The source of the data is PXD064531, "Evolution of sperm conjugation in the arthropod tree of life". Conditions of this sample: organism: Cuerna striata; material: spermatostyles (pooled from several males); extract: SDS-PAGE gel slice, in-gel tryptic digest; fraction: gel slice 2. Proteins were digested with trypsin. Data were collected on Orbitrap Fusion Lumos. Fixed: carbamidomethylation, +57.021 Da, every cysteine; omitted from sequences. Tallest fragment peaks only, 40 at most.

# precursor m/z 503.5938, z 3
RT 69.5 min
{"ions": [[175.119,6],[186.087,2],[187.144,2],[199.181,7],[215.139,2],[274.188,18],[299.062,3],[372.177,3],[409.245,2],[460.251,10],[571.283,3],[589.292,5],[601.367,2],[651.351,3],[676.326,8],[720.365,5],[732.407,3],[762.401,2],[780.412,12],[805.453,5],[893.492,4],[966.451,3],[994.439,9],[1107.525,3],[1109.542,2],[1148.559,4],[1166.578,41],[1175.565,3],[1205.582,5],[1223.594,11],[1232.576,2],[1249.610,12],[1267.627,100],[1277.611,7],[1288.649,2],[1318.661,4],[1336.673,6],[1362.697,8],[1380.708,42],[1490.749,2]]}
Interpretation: unassigned